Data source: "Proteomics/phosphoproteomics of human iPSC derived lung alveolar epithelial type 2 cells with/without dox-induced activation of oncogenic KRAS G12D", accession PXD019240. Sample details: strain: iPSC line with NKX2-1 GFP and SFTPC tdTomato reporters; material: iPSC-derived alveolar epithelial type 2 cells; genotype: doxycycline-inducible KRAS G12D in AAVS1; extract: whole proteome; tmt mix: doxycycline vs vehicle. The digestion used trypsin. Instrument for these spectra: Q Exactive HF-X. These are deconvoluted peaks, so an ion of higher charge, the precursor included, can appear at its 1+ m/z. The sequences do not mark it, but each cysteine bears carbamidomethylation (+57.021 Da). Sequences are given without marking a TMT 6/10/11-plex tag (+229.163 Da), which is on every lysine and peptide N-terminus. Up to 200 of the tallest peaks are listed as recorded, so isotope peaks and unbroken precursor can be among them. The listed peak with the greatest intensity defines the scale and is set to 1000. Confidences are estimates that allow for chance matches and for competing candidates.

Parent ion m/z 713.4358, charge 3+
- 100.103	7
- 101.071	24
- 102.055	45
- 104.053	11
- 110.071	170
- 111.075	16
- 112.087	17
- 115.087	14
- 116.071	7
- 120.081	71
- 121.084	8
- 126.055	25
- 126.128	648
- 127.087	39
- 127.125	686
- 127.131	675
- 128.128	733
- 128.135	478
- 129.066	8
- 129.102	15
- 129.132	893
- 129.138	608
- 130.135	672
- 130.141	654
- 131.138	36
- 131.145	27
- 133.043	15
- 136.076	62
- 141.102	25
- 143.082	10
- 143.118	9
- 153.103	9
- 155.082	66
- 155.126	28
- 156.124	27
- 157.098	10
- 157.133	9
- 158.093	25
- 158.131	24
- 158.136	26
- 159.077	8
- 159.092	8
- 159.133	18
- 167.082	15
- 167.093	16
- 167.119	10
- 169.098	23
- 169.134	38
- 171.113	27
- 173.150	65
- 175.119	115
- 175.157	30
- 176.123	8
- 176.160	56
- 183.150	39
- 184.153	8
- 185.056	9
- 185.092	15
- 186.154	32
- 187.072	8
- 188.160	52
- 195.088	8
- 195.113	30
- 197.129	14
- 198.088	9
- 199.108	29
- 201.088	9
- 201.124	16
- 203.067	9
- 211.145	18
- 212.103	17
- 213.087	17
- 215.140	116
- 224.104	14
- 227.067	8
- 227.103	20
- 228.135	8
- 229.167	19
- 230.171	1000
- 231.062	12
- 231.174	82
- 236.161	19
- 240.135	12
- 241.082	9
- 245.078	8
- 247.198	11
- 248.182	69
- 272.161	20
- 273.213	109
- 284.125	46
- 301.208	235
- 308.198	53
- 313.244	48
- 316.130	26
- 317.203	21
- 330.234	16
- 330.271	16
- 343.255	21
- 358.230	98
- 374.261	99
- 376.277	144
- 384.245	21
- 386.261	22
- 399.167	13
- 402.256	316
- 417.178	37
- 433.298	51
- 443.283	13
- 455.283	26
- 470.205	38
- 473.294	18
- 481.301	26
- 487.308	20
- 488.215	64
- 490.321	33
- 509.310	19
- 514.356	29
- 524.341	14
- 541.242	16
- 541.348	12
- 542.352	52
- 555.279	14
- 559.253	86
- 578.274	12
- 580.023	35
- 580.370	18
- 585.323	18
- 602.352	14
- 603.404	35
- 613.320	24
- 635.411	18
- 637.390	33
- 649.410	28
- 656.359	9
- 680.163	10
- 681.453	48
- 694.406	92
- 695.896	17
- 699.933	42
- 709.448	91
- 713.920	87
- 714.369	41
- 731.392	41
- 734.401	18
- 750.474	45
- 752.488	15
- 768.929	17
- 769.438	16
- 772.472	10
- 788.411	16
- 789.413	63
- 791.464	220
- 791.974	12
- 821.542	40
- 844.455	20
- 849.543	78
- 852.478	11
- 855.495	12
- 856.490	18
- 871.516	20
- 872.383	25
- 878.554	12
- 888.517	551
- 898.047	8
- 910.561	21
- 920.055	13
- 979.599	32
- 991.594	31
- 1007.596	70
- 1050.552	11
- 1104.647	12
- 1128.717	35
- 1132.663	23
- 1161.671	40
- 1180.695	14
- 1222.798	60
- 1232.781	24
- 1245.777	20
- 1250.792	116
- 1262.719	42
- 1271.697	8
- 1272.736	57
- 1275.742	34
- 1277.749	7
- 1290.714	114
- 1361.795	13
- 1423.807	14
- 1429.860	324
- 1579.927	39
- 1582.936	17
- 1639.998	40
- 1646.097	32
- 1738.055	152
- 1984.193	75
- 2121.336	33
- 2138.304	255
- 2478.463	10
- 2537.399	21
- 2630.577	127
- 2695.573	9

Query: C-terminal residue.
The residue is lysine (K).

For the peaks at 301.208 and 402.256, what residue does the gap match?
Spacing 101.048 -> threonine (T), residue mass 101.048.

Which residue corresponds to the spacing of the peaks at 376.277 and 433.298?
The difference is 57.021, which corresponds to glycine (G), residue mass 57.021.

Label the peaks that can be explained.
376.277	y1+
433.298	y2+
580.370	y3+
637.390	y4+
694.406	y5+
791.464	y6+
888.517	y7+
1245.777	y8+
1429.860	y10+
1639.998	y12+
301.208	b1+
402.256	b2+
709.448	b5+
1250.792	b8+
384.245	b2-H2O+
481.301	b3-H2O+
1232.781	b8-H2O+
273.213	a1+
374.261	a2+
681.453	a5+
1222.798	a8+
2138.304	p+
212.103	internal PGG
308.198	internal PPI
524.341	internal PSK-H2O
542.352	internal PSK
752.488	internal PIPSK
849.543	internal PPIPSK
120.081	imm(F)
230.171	whole tag
126.128	reporter ion
127.125	reporter ion
127.131	reporter ion
128.128	reporter ion
128.135	reporter ion
129.132	reporter ion
129.138	reporter ion
130.135	reporter ion
130.141	reporter ion
131.138	reporter ion
131.145	reporter ion
121.084	imm(F) isotope
231.174	whole tag isotope

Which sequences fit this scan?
{"ATPPIPSKPPGGFGK": "99%"}